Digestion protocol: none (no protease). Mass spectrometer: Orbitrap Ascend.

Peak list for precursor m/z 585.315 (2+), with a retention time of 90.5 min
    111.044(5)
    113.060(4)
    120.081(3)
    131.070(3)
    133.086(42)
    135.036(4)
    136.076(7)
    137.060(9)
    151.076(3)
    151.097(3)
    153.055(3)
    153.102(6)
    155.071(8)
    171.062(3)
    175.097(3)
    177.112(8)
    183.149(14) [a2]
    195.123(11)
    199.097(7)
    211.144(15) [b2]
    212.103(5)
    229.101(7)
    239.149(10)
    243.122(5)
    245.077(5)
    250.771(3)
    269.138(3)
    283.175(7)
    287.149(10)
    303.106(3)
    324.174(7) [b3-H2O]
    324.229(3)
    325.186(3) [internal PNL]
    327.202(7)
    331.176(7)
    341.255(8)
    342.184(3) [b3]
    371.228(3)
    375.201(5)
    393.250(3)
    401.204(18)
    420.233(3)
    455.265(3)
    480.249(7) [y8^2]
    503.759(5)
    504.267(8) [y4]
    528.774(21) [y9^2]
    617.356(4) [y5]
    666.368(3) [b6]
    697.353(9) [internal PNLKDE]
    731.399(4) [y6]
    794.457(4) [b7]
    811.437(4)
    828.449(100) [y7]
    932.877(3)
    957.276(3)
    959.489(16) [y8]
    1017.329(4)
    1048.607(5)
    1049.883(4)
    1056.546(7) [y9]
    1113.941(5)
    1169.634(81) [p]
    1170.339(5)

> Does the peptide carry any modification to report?
No, there is none to report.

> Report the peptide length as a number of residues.
The peptide is 10 residues long.

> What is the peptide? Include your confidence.
- LPMPNLKDEL	99%

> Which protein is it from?
Methanethiol oxidase (SELENBP1, Q13228), residues 63 to 72.